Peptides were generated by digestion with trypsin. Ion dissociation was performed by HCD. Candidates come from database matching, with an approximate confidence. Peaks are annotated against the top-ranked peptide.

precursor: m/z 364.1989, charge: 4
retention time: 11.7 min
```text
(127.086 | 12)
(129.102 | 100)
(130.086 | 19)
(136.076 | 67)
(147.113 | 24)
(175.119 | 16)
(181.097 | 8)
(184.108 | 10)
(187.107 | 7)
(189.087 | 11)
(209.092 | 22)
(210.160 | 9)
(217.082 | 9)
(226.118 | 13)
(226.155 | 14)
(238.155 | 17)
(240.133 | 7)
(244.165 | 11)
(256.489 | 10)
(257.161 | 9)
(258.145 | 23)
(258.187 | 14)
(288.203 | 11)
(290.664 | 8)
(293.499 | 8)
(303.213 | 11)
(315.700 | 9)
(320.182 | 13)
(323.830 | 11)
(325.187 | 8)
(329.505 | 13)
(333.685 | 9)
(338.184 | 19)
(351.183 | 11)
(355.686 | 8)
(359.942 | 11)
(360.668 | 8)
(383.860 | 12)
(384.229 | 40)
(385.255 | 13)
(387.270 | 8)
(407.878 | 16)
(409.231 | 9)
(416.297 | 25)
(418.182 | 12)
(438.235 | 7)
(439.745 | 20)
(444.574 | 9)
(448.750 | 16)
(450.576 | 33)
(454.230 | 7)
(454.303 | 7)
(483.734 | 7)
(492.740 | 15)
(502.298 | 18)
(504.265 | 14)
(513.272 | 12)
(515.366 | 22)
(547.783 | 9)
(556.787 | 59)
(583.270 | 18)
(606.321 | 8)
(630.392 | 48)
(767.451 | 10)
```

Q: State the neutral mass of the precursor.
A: The value is 1452.766 Da, the product of (m/z − 1.00728) and 4.

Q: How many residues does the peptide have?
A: 12 amino acid residues.

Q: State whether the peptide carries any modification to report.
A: No reportable modification.

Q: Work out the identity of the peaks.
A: 147.113 = y1 +K, 303.213 = y2 +R, 416.297 = y3 +L, 515.366 = y4 +V, 258.187 = y4++, 630.392 = y5 +D, 315.700 = y5++, 767.451 = y6 +H, 384.229 = y6++, 256.489 = y6+++, 448.750 = y7++ +E, 513.272 = y8++ +E, 556.787 = y9++ +S, 606.321 = y10++ +V, 129.102 = y1-H2O, 130.086 = y1-NH3, 439.745 = y7-H2O++, 504.265 = y8-H2O++, 547.783 = y9-H2O++, 226.118 = b2-NH3, 325.187 = b3-NH3, 359.942 = prec-NH3++++

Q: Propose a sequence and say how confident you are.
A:
1. NKVSEEHDVLRK (99%)

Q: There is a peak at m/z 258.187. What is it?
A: The peak at m/z 258.187 is y4++: the last 4 residues (VLRK), charge 2+.

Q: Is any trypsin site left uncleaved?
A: 2 left uncut: after K2 and R11.